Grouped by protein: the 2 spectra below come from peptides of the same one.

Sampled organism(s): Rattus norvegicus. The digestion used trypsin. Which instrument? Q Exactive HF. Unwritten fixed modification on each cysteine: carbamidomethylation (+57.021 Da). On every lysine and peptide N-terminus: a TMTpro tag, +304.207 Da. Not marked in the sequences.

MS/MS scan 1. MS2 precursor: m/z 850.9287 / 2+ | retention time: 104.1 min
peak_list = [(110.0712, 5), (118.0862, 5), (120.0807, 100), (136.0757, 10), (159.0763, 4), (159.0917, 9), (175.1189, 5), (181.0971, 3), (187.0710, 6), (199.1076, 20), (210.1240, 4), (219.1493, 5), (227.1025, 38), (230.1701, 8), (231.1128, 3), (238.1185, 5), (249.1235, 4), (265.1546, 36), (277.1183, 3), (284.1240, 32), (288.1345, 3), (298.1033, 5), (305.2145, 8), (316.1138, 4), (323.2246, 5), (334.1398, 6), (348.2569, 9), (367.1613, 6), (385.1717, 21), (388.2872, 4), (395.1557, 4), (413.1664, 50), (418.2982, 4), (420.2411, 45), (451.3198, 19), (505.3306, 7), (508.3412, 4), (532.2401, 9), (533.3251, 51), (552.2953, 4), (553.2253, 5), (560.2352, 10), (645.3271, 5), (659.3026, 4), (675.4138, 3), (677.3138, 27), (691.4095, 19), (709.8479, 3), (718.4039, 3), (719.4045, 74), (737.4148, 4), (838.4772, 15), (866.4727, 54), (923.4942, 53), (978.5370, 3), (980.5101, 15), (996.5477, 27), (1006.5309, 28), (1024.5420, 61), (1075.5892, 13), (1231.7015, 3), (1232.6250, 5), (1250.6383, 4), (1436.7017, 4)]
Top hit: DIWFGTPEGEFV
Certainty: confident
Fragment matches: 118.0862 y1, 120.0807 immonium F, 159.0763 internal-GT, 159.0917 immonium W, 181.0971 internal-TP-H2O, 187.0710 internal-EG, 199.1076 internal-TP, 227.1025 internal-PE, 249.1235 internal-EF-CO, 265.1546 y2, 277.1183 internal-EF, 284.1240 internal-PEG, 298.1033 internal-EGE-H2O, 305.2145 tag ion, 316.1138 internal-EGE, 334.1398 internal-GEF, 385.1717 internal-GTPE, 413.1664 internal-PEGE, 420.2411 b1, 505.3306 a2, 533.3251 b2, 560.2352 internal-PEGEF, 659.3026 y6-H2O, 677.3138 y6, 691.4095 a3, 719.4045 b3, 838.4772 a4, 866.4727 b4, 923.4942 b5, 996.5477 a6, 1006.5309 b6-H2O, 1024.5420 b6, 1232.6250 b8-H2O, 1250.6383 b8, 1436.7017 b10

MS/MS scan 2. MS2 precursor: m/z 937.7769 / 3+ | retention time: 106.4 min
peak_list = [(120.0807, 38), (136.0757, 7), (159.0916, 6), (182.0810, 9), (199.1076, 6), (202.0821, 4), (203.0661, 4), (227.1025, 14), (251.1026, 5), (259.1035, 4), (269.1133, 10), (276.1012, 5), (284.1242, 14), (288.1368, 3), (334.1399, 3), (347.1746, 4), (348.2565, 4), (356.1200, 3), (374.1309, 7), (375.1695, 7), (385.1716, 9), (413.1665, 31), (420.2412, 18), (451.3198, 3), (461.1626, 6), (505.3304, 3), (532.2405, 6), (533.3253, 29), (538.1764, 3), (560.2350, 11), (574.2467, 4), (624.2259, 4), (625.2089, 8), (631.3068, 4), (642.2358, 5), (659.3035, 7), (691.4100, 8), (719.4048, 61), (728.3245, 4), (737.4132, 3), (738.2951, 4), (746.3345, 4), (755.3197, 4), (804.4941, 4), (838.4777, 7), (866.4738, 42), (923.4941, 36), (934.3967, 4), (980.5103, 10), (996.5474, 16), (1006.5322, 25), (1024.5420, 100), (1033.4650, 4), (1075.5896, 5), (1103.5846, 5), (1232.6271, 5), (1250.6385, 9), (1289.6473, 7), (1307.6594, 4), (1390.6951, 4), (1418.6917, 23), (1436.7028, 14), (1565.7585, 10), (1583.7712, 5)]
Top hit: DIWFGTPEGEFVSMGVISDGNSY
Certainty: confident
Fragment matches: 120.0807 immonium F, 136.0757 immonium Y, 159.0916 immonium W, 182.0810 y1, 199.1076 internal-TP, 202.0821 internal-NS, 203.0661 internal-SD, 227.1025 internal-PE, 251.1026 y2-H2O, 259.1035 internal-GNS, 269.1133 y2, 276.1012 internal-SMG, 284.1242 internal-PEG, 288.1368 internal-MGV, 334.1399 internal-GEF, 374.1309 internal-SDGN, 375.1695 internal-VSMG, 385.1716 internal-GTPE, 413.1665 internal-PEGE, 420.2412 b1, 505.3304 a2, 533.3253 b2, 538.1764 y5-NH3, 560.2350 internal-PEGEF, 624.2259 y6-H2O, 625.2089 y6-NH3, 642.2358 y6, 659.3035 internal-PEGEFV, 691.4100 a3, 719.4048 b3, 738.2951 y7-NH3, 755.3197 y7, 838.4777 a4, 866.4738 b4, 923.4941 b5, 996.5474 a6, 1006.5322 b6-H2O, 1024.5420 b6, 1103.5846 b7-H2O, 1232.6271 b8-H2O, 1250.6385 b8, 1289.6473 b9-H2O, 1307.6594 b9, 1418.6917 b10-H2O, 1436.7028 b10, 1565.7585 b11-H2O, 1583.7712 b11

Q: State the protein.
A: Malate dehydrogenase, cytoplasmic (Mdh1, O88989).

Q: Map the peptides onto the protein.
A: DIWFGTPEGEFV (256-267), DIWFGTPEGEFVSMGVISDGNSY (256-278).

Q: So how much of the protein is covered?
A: 7%, that is 23 of 334 residues.